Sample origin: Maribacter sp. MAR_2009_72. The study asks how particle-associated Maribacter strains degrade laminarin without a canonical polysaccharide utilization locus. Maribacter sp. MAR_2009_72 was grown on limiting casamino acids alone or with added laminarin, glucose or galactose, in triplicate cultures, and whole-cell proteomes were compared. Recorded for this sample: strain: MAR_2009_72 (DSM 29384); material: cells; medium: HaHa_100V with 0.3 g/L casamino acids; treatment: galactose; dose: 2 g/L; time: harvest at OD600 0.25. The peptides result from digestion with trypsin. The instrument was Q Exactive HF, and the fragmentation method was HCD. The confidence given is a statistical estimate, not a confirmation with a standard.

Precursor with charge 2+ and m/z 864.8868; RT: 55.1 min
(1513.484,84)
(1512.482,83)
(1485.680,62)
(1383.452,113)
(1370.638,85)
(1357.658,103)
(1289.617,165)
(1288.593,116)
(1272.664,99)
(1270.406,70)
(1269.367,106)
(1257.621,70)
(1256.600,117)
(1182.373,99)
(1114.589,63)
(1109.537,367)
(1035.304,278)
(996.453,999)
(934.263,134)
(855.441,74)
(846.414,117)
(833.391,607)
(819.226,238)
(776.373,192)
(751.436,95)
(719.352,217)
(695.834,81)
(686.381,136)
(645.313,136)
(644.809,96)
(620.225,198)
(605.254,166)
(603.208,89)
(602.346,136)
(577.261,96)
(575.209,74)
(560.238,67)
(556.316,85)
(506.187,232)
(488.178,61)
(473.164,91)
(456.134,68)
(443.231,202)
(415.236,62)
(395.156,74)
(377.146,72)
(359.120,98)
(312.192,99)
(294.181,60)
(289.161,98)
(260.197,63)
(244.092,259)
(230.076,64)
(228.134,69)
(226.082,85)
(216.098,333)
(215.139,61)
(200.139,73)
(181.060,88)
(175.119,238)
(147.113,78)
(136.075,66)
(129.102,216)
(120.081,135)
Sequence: NEDNFIYGGPGFENR
Match probability: 99%
Alternative assignments: none found
Mods: none
Monoisotopic mass: 1727.7540 Da
Mass error: +2.9 ppm
Intensity explained: 52%
Order not shown by the fragments: N1-E2, P10-E13
Annotated peaks:
  175.119 y1
  289.161 y2
  719.352 y6
  776.373 y7
  833.391 y8
  996.453 y9
  1109.537 y10
  1256.600 y11
  1370.638 y12
  1485.680 y13
  244.092 b2
  359.120 b3
  473.164 b4
  620.225 b5
  226.082 b2-H2O
  456.134 b4-NH3
  603.208 b5-NH3
  216.098 a2
  230.076 internal DN
  377.146 internal DNF
  506.187 internal EDNF
  120.081 imm F
  136.075 imm Y